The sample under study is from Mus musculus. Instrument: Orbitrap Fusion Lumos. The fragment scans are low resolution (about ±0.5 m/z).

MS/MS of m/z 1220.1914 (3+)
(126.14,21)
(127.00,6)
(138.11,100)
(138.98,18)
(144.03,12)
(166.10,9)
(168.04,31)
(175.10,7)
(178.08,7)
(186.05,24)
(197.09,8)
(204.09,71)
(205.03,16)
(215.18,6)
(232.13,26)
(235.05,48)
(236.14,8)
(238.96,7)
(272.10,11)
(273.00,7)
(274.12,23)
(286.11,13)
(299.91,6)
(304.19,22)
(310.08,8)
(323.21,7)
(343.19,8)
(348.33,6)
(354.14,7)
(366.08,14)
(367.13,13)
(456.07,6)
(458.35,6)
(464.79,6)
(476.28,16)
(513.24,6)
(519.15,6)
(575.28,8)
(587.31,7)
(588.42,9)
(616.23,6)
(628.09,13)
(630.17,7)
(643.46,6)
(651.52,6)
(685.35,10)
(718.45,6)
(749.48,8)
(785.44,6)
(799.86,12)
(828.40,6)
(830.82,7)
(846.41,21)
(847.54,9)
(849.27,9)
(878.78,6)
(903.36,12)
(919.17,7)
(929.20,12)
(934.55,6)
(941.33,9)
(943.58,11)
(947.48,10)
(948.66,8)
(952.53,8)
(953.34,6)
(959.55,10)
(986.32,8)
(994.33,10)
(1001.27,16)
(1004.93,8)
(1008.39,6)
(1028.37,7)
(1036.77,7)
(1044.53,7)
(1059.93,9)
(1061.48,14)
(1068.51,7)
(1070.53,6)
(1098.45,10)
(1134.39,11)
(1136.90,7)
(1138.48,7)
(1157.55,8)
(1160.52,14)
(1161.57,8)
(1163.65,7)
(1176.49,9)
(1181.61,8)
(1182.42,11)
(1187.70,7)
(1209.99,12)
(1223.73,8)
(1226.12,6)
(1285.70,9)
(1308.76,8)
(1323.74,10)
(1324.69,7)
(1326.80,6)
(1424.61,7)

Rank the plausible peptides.
  HPS(+79.97)PGEESTHTLIASEEQSHTYVNTPTGDEDGR - 0.90

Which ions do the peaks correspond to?
y1 (175.10), y2-NH3 (215.18), y2 (232.13), b2 (235.05), b3-H3PO4 (304.19), b6++ (343.19), y4 (476.28), b6-H3PO4 (587.31), y8 (846.41), y8 isotope (847.54), y9 (947.48), y9 isotope (948.66), y10-NH3 (1044.53), y10 (1061.48), y11 (1160.52), y11 isotope (1161.57), y22++ (1209.99), y12 (1323.74), y12 isotope (1324.69), y13 (1424.61)

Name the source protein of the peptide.
Fibroblast growth factor receptor substrate 3 (Frs3, Q91WJ0), residues 173 to 205.

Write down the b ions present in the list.
b2 and b6.

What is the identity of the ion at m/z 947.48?
The ion observed at m/z 947.48 is y9. It represents the last 9 residues (TPTGDEDGR), charge 1+.

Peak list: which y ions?
y1, y2, y4, y8, y9, y10, y11, y12, y13 and y22.